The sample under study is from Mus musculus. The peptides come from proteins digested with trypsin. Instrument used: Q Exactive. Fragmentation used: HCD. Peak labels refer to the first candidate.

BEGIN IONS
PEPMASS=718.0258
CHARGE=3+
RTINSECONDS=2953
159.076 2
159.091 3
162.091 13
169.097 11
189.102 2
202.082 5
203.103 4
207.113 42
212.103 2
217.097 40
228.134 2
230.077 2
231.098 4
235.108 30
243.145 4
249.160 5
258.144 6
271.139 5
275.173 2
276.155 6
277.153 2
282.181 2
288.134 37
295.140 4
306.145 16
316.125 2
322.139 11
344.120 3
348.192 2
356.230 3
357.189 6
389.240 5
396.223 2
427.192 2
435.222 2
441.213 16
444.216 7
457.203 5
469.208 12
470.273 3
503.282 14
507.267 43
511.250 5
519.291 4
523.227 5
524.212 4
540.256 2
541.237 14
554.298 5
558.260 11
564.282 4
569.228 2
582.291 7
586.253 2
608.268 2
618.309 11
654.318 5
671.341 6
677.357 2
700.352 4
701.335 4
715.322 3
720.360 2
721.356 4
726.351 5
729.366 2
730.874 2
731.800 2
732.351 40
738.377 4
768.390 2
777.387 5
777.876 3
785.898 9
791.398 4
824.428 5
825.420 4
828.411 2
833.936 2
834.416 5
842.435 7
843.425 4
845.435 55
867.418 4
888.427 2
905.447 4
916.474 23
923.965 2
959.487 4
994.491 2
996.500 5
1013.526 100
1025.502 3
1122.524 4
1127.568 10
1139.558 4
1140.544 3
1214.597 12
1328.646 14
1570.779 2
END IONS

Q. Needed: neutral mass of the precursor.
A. Neutral mass = 3 × (m/z − 1.00728) = 2151.056 Da.

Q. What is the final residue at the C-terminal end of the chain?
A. Lysine, written K.

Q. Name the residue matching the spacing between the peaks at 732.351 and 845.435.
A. The spacing of 113.084 matches leucine or isoleucine (L/I), whose residue mass is 113.084.

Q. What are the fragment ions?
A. 276.155 -> y2, 389.240 -> y3, 503.282 -> y4, 618.309 -> y5, 732.351 -> y6, 845.435 -> y7, 916.474 -> y8, 1013.526 -> y9, 507.267 -> y9(2+), 1127.568 -> y10, 564.282 -> y10(2+), 1214.597 -> y11, 1328.646 -> y12, 1570.779 -> y13, 785.898 -> y13(2+), 842.435 -> y14(2+), 923.965 -> y15(2+), 959.487 -> y16(2+), 235.108 -> b2, 306.145 -> b3, 469.208 -> b4, 582.291 -> b5, 824.428 -> b6, 1025.502 -> b8, 654.318 -> b11(2+), 258.144 -> y2-H2O, 715.322 -> y6-NH3, 828.411 -> y7-NH3, 996.500 -> y9-NH3, 777.387 -> y13-NH3(2+), 217.097 -> b2-H2O, 288.134 -> b3-H2O, 1122.524 -> b9-NH3, 207.113 -> a2, 441.213 -> a4, 554.298 -> a5, 159.076 -> internal SA, 169.097 -> internal PA, 202.082 -> internal NS, 212.103 -> internal NP, 228.134 -> internal LN, 230.077 -> internal ND, 249.160 -> internal YI-CO, 277.153 -> internal YI, 282.181 -> internal PAL, 316.125 -> internal NSN, 322.139 -> internal SAY, 344.120 -> internal NDN, 348.192 -> internal AYI, 356.230 -> internal IK[GG], 357.189 -> internal K[GG]N, 396.223 -> internal NPAL, 435.222 -> internal SAYI, 444.216 -> internal K[GG]NS, 457.203 -> internal LNDN, 470.273 -> internal IK[GG]N, 511.250 -> internal PALND, 519.291 -> internal YIK[GG], 558.260 -> internal K[GG]NSN

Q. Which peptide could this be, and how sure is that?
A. FSAYIK[GG]NSNPALNDNLEK 0.99

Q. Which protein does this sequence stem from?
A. Chloride intracellular channel protein 1 (Clic1, Q9Z1Q5), residues 114 to 131.

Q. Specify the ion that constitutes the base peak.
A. Peak m/z 1013.526 -> y9: the last 9 residues (PALNDNLEK), charge 1+.

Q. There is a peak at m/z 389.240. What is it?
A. The identity of the m/z 389.240 peak is y3: the last 3 residues (LEK), charge 1+.

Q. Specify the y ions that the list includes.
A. y2, y3, y4, y5, y6, y7, y8, y9, y10, y11, y12, y13, y14, y15 and y16.